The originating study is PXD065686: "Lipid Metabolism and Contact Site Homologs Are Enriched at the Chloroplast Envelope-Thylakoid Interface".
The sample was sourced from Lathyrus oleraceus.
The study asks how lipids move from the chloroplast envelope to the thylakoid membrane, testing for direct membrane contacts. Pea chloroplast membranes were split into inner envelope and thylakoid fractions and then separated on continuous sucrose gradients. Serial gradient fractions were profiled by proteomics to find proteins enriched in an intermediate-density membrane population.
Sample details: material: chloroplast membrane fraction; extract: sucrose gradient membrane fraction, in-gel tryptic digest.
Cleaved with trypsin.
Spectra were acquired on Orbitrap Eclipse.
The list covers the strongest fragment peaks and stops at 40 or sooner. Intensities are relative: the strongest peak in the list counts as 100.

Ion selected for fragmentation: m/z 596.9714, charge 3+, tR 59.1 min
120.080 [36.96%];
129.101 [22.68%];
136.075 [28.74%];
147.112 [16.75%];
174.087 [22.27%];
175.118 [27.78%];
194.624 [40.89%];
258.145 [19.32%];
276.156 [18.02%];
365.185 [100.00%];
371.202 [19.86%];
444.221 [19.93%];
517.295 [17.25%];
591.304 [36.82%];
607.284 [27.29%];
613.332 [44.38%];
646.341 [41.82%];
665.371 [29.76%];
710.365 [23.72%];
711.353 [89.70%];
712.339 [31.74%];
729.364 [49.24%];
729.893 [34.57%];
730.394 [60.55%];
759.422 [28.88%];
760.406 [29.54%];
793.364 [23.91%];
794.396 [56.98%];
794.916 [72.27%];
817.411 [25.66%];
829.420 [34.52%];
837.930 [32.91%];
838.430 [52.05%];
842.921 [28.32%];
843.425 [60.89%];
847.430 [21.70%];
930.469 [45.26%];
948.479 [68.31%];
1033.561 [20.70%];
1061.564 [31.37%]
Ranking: {"NSEELRETAIEQLEK": "99%"}
PTMs: none; Formula: C74H125N21O30; Mass error: +1.3 ppm; Intensity explained: 29%; Backbone bonds with an ion: 8 of 14; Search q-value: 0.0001; Precursor neutral mass: 1787.892 Da; Order taken from the database: S2-E3, L5-A9, Q12-L13
Ions assigned: 129.101 y1-H2O; 147.112 y1; 174.087 a2; 258.145 y2-H2O; 276.156 y2; 517.295 y4; 646.341 y5; 665.371 y11 2+; 729.893 y12 2+; 730.394 y12 2+ 13C; 759.422 y6; 829.420 y14-NH3 2+; 837.930 y14 2+; 838.430 y14 2+ 13C
Probable co-eluting peptide: RVDELFSTIPEDGRR (3+), giving 175.118 y1; 371.202 b3; 613.332 b5; 729.364 y6; 847.430 b7; 948.479 b8; 1061.564 b9